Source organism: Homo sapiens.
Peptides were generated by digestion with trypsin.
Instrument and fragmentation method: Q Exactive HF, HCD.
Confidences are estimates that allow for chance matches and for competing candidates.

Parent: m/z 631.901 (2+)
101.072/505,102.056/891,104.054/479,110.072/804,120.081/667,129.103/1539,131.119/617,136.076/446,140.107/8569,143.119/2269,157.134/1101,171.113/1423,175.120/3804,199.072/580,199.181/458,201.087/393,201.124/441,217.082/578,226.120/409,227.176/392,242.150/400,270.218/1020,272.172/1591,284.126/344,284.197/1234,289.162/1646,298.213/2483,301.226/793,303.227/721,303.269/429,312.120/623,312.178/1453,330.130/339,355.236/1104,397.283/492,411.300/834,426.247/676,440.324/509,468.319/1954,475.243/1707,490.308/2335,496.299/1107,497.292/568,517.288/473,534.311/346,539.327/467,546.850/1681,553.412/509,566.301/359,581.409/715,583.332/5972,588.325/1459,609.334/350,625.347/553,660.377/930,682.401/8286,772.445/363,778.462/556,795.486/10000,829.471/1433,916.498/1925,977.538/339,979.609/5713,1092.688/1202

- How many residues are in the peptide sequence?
  Peptide length = 10 residues.

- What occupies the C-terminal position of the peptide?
  Residue: arginine (R).

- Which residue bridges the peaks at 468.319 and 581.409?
  The gap amounts to 113.090; the matching residue is leucine or isoleucine (L/I) at residue mass 113.084.

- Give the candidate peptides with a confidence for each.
  GLIK[Propionyl]LVSK[Propionyl]HR, very likely, 90%

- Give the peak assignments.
  y6 = 795.486 | y5 = 682.401 | y4 = 583.332 | y7 = 979.609 | y1 = 175.120 | IK[Propionyl] internal = 298.213 | y7^2+ = 490.308 | a2 = 143.119 | b4 = 468.319 | y8^2+ = 546.850 | y2 = 312.178 | b2 = 171.113 | b3 = 284.197 | y8 = 1092.688 | y3 = 496.299 | IK[Propionyl]-CO internal = 270.218 | LIK[Propionyl] internal = 411.300 | imm. H = 110.072 | b5 = 581.409 | y6-NH3 = 778.462 | a5 = 553.412 | a4 = 440.324 | K[Propionyl]LV internal = 397.283 | LI-CO internal = 199.181 | LI internal = 227.176 | y4-NH3 = 566.301